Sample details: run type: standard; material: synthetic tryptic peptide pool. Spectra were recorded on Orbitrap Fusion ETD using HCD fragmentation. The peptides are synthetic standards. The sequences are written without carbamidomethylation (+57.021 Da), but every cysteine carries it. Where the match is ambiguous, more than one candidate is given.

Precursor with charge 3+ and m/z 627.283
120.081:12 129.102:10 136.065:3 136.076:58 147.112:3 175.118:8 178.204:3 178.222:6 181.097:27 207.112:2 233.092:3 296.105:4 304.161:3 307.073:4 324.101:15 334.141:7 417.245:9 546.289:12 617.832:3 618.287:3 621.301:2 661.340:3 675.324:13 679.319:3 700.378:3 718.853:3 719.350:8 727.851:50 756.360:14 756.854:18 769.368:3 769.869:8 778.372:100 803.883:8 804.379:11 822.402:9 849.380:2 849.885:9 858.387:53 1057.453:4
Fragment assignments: 778.37 (y12^2), 136.08 (Imm-Y), 858.39 (y13^2), 727.85 (y11^2), 324.10 (b2), 675.32 (y5), 546.29 (y4), 120.08 (Imm-F), 804.38 (y6-18), 822.40 (y6), 849.89 (y13-17^2), 417.25 (y3), 719.35 (y11-18^2+i), 175.12 (y1), 769.87 (y12-17^2), 1057.45 (b8), 296.11 (a2), 679.32 (y10^2), 718.85 (y11-18^2), 304.16 (y2), 769.37 (y12-18^2), 849.38 (y13-18^2)
What it could be:
1) YCTPRYSEFEELER via the M+1 peak (99%)
Modified residues: only the fixed ones; Formula: C82H119N21O28S; Share of listed intensity explained: 76%; Bond coverage: 10 of 13; Measured neutral mass: 1878.827 Da (M+1 peak); Order not shown by the fragments: R5-E8